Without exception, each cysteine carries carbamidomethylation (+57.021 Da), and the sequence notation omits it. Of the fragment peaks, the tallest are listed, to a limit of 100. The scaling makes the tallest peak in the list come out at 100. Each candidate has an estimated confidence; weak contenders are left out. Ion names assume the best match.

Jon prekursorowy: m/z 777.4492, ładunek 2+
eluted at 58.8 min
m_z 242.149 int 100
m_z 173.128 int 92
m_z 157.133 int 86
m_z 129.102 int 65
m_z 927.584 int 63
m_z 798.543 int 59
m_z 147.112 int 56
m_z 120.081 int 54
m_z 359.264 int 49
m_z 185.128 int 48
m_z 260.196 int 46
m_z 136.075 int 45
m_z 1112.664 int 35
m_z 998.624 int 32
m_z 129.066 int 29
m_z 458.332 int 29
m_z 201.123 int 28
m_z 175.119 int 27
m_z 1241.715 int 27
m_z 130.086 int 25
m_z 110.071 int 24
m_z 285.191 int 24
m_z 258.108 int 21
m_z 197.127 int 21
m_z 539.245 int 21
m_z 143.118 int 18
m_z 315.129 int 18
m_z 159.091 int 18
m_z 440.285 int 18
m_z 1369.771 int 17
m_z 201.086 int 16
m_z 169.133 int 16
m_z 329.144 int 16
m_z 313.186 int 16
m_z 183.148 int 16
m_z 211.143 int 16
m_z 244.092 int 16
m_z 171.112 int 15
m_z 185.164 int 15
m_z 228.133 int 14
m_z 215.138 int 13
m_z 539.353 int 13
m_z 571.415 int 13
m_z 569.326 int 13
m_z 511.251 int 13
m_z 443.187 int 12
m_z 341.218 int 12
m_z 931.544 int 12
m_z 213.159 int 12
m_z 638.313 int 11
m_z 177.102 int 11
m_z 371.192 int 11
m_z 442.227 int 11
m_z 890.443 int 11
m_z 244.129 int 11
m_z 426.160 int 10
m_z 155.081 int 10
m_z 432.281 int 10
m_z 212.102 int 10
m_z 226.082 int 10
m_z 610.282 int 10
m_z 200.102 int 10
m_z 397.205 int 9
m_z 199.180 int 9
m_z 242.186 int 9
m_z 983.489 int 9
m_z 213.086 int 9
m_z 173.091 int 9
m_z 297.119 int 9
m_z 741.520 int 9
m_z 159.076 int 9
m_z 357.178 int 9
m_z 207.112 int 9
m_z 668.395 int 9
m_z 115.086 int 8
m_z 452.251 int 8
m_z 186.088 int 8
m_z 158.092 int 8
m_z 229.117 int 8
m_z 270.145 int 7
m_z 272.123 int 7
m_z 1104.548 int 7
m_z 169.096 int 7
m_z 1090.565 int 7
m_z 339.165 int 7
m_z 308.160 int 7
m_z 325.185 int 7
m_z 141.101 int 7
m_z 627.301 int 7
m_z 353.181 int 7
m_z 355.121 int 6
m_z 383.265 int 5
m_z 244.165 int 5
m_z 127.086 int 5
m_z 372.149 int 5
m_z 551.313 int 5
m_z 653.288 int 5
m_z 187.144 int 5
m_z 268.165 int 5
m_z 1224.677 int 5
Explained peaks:
129.066  int(GA)
129.102  y1-H2O
130.086  y1-NH3
143.118  int(LG-CO)
147.112  y1
157.133  a2
158.092  int(NA-CO)
171.112  int(LG)
173.091  int(AE-CO)
185.128  b2
185.164  int(LV-CO)
186.088  int(NA)
201.086  int(AE)
213.159  int(LV)
226.082  int(EN-H2O)
228.133  int(GGL)
242.149  b3
242.186  y2-H2O
244.092  int(EN)
258.108  int(GAE)
260.196  y2
285.191  a4
297.119  int(AEN-H2O)
313.186  b4
315.129  int(AEN)
341.218  int(GGLL)
357.178  int(EGGL)
359.264  y3
371.192  int(LGAE)
372.149  int(GAEN)
383.265  int(GLLV)
442.227  b5
458.332  y4
539.245  b6-NH3
571.415  y5
610.282  b7-NH3
741.520  y7
798.543  y8
927.584  y9
998.624  y10
1112.664  y11
1224.677  y12-NH3
1241.715  y12
1369.771  y14
Top candidate: ALGAENAEGGLLVVIK, probability 0.99
Theoretical neutral mass: 1552.8825 Da; Precursor mass error: +0.9 ppm; Source protein: ABC transporter domain-containing protein (PHATRDRAFT_27838, B7G0T6); Protein's organism: Phaeodactylum tricornutum; Precursor neutral mass: 1552.884 Da; Residues whose order the peaks leave open: A1-L2, G10-L11

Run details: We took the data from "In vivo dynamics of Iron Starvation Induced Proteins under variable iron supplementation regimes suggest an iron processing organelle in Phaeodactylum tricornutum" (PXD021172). The sample originates from Phaeodactylum tricornutum. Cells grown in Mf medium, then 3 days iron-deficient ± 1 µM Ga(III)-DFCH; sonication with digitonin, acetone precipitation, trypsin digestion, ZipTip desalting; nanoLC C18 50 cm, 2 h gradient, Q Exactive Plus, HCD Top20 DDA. Recorded for this sample: material: cells. The digesting enzyme was trypsin. Measured on Q Exactive Plus.